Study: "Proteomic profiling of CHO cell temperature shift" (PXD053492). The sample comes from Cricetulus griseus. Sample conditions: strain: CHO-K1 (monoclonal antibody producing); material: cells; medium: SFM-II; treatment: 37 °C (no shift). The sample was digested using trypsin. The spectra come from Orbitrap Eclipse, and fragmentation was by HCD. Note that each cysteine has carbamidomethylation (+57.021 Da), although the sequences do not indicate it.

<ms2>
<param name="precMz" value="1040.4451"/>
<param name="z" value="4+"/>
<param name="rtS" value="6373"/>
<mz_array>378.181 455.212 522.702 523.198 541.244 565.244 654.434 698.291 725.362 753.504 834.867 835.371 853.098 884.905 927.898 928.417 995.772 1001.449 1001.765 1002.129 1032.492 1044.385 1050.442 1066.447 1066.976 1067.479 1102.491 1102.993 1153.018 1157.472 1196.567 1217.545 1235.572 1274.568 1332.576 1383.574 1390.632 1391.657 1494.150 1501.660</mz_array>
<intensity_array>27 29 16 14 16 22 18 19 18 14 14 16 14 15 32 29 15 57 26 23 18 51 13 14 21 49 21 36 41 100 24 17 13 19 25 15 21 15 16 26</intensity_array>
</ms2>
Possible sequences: {"VSMEDAHNCIPELDNETAMFSVYDGHGGEEVALYCAK": "high, 90%"}
Modified residues: only the fixed ones
Elemental formula: C176H264N46O63S4
Calculated monoisotopic mass: 4157.7751 Da
Precursor mass error: -5.7 ppm
Matched intensity: 67%
Bond coverage: 15 of 36
Protein match: Protein phosphatase 1G (Ppm1g, A0A8C2ME51)
Protein positions: 37-73
Species: Cricetulus griseus
Fragment ions: {"1157.472": "b10", "1001.449": "y18^2", "1044.385": "b9", "1067.479": "y19^2 iso1", "1153.018": "y21^2", "1102.993": "y20^2 iso1", "927.898": "b16^2", "455.212": "int. PELD", "378.181": "y3", "1501.660": "y27^2", "1196.567": "y11", "1102.491": "y20^2", "1390.632": "y13", "1066.976": "y19^2", "1274.568": "y23^2", "725.362": "y6", "1217.545": "y22^2", "522.702": "b9^2", "835.371": "y15^2 iso1", "541.244": "y4", "1383.574": "b12", "834.867": "y15^2"}